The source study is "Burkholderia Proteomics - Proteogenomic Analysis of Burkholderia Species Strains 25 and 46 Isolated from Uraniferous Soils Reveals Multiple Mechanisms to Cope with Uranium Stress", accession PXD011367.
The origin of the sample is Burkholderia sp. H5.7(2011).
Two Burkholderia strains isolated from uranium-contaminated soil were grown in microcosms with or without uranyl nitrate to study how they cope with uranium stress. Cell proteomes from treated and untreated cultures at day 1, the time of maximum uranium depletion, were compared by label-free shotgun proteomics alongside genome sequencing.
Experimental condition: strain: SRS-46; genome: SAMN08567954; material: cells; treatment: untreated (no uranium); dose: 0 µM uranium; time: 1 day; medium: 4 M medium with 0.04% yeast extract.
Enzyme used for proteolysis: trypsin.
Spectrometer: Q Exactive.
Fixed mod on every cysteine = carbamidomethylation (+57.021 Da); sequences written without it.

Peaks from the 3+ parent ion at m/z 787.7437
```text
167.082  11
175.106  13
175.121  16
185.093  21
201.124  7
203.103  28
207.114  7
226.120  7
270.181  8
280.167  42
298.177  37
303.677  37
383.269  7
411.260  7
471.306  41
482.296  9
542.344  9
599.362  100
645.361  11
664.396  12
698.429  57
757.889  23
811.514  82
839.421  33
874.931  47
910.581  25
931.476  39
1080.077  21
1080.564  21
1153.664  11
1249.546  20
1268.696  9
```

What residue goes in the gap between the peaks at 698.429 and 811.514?
Gap of 113.085 observed, consistent with residue mass 113.084 for leucine or isoleucine (L/I).

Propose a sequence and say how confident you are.
TTPSIIAYMDDNEVLVGAPAKR (prob. 0.99)

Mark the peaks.
| m/z | ion |
|---|---|
| 175.106 | a(2) |
| 175.121 | y(1) |
| 185.093 | b(2)-H2O |
| 201.124 | int. SI |
| 203.103 | b(2) |
| 226.120 | int. GAP |
| 270.181 | int. LVG |
| 280.167 | int. PSI-H2O |
| 298.177 | int. PSI |
| 411.260 | int. PSII |
| 471.306 | y(4) |
| 482.296 | int. PSIIA |
| 542.344 | y(5) |
| 599.362 | y(6) |
| 645.361 | int. PSIIAY |
| 698.429 | y(7) |
| 757.889 | y(14)^2 |
| 811.514 | y(8) |
| 839.421 | y(15)^2 |
| 874.931 | y(16)^2 |
| 910.581 | y(9) |
| 931.476 | y(17)^2 |
| 1080.077 | y(20)^2 |
| 1153.664 | y(11) |
| 1268.696 | y(12) |

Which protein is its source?
Chaperone protein DnaK (dnaK, P42373, Burkholderia cepacia), residues 35 to 56; it is shared, with other genes numbering 1.

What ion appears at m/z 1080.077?
It is y(20)^2 at m/z 1080.077: the last 20 residues (PSIIAYMDDNEVLVGAPAKR), charge 2+.

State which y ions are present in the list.
y1, y4, y5, y6, y7, y8, y9, y11, y12, y14, y15, y16, y17 and y20.